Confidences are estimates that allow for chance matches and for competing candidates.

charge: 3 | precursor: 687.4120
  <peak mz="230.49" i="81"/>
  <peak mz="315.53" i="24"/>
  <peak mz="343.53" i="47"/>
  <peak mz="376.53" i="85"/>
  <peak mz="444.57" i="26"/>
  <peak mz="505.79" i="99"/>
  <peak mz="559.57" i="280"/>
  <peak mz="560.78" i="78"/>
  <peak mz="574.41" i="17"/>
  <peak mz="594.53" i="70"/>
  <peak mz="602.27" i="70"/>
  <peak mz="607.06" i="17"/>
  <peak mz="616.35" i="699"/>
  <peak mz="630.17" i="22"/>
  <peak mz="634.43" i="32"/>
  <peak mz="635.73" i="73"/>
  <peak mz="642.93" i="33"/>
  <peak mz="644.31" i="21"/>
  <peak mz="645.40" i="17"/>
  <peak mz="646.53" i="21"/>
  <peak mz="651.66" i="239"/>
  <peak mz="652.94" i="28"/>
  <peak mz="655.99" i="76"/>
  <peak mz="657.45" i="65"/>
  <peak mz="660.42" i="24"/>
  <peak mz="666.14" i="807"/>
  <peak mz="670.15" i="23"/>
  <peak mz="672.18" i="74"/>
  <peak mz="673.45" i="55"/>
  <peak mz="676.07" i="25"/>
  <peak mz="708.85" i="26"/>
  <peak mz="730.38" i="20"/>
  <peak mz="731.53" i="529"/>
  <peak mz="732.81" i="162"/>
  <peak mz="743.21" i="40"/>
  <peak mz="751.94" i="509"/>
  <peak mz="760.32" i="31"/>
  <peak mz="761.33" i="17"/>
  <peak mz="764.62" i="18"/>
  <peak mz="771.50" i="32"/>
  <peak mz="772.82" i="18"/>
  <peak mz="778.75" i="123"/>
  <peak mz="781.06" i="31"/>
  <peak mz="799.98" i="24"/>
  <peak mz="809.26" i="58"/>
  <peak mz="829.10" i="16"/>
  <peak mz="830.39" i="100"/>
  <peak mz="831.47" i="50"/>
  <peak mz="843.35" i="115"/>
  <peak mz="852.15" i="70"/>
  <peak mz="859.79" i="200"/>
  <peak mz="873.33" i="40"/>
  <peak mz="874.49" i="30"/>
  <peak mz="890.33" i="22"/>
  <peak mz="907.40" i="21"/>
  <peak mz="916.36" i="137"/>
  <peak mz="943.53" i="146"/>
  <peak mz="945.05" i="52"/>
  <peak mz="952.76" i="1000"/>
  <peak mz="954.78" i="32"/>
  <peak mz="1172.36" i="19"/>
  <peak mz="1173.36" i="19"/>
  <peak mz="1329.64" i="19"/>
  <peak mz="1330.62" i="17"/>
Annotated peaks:
  376.53 y1 +K[TMT6plex]
  505.79 y2 +E
  634.43 y3 +E
  731.53 y4 +P
  830.39 y5 +V
  594.53 y6²⁺ +K[TMT6plex]
  751.94 y9²⁺ +SNL
  809.26 y10²⁺ +D
  859.79 y11²⁺ +T
  343.53 b1 +[TMT6plex]-L
  444.57 b2 +T
  559.57 b3 +D
  646.53 b4 +S
  616.35 b7²⁺ +NLK[TMT6plex]
  778.75 b10²⁺ +VPE
  843.35 b11²⁺ +E
  315.53 a1
  831.47 y5 iso1
Best match: [TMT6plex]-LTDSNLK[TMT6plex]VPEEK[TMT6plex] (near certain)
PTMs: a TMT 6/10/11-plex tag on the N-terminus, a TMT 6/10/11-plex tag on K7 and a TMT 6/10/11-plex tag on K12; Molecular formula: C83[13C]12H161N18[15N]3O28; Theoretical neutral mass: 2059.2134 Da; Share of listed intensity explained: 44%; Cleavages seen: 10 of 11; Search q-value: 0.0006; Protein's organism: Homo sapiens; Measured neutral mass: 2059.214 Da; Order taken from the database: N5-L6

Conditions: Material from Homo sapiens was analysed. Sample conditions: run type: fraction series; material: hiPSC-derived pancreatic endocrine cells and adult pancreatic islets (mixed in TMT pool); extract: basic pH reversed-phase peptide fraction. Digestion enzyme: trypsin. Fragmentation: CID; instrument: Orbitrap Fusion. Fragments were measured at unit resolution, so match them within 0.5 m/z.